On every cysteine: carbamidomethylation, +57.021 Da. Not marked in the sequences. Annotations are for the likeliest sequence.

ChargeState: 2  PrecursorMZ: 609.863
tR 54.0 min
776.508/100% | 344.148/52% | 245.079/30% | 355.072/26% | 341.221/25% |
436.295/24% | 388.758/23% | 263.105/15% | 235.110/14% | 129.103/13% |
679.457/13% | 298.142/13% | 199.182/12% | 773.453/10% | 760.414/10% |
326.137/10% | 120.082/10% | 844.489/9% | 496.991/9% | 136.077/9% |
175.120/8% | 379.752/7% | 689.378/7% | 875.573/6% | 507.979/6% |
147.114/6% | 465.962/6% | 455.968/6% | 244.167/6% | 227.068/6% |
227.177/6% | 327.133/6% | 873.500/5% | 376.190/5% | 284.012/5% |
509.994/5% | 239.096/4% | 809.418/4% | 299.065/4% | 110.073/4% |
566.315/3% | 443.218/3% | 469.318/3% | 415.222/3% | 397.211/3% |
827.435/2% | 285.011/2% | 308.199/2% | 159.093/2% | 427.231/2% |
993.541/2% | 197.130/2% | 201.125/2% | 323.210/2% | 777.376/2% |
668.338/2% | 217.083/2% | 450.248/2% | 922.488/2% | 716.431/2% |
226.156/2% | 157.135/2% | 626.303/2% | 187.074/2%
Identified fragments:
y1 +K 147.114
y2 +P 244.167
y3 +P 341.221
y4 +K 469.318
y6 +PI 679.457
y7 +P 776.508
y7²⁺ 388.758
y8 +V 875.573
b2 +ED 245.079
b3 +V 344.148
b4 +V 443.218
y1-H2O 129.103
y2-H2O 226.156
y3-H2O 323.210
b2-H2O 227.068
b3-H2O 326.137
a2 217.083
a4 415.222
int VP 197.130
int PPI 308.199
int PPIK 436.295
Proposed sequence: EDVVPPIKPPK
Confidence: secure
Alternatives: nothing close
Mods: none
Chemical formula: C57H95N13O16
Calculated monoisotopic mass: 1217.7020 Da
Matched intensity: 56%
Bonds covered: 8 of 10
Measured neutral mass: 1217.711 Da

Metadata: Sample origin: Homo sapiens. Precursors were fragmented using HCD.